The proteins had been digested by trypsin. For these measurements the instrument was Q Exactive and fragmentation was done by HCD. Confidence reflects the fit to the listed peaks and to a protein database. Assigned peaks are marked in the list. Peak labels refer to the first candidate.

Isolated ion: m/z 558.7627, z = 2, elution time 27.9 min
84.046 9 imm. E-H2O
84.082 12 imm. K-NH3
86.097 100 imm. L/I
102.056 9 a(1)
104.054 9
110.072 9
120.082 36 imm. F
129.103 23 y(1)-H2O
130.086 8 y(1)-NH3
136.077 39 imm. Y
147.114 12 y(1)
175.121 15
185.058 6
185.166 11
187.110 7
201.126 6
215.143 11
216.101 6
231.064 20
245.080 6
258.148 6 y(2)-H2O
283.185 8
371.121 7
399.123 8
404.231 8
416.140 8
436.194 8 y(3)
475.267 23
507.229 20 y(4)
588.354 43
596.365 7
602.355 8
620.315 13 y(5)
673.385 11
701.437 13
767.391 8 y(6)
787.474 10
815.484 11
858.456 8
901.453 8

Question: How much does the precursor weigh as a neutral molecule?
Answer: The neutral mass is 1115.511 Da, from (m/z − 1.00728) × 2.

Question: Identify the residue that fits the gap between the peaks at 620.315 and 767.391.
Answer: Peak-to-peak difference 147.076; matches phenylalanine (F), residue mass 147.068.

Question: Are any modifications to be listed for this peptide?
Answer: Yes, it has carbamidomethylation on C7.

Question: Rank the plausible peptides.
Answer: EGYFLAC[Carbamidomethyl]EK (confidence 99%)

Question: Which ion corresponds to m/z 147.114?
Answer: At m/z 147.114: y(1), corresponding to the last residue (K), charge 1+.

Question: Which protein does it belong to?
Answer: Interleukin-18 (IL18, Q14116), residues 157 to 165.